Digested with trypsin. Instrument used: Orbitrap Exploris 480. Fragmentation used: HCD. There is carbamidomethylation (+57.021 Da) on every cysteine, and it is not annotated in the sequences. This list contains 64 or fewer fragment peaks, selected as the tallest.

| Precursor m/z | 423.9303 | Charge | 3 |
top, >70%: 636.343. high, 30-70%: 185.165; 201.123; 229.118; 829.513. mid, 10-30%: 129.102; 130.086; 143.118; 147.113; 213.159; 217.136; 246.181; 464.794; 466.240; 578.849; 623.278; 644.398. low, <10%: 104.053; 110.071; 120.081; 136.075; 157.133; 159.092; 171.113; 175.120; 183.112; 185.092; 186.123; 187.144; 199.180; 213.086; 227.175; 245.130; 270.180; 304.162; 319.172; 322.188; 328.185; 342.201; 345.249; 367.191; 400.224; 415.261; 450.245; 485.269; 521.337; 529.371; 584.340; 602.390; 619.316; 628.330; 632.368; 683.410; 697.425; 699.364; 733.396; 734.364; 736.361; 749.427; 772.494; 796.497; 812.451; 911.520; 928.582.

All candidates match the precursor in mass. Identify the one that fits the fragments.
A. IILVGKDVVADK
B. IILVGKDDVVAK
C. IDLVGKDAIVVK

It's C: IDLVGKDAIVVK. Count the b and y ions that match: 3 for A, 3 for B and 15 for C.

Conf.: near certain
Assigned peaks: [(147.113, "y1"), (246.181, "y2"), (345.249, "y3"), (529.371, "y5"), (644.398, "y6"), (772.494, "y7"), (829.513, "y8"), (415.261, "y8^2+"), (928.582, "y9"), (464.794, "y9^2+"), (521.337, "y10^2+"), (578.849, "y11^2+"), (229.118, "b2"), (342.201, "b3"), (812.451, "b8"), (129.102, "y1-H2O"), (130.086, "y1-NH3"), (201.123, "a2"), (270.180, "internal-LVG"), (328.185, "internal-DLV")]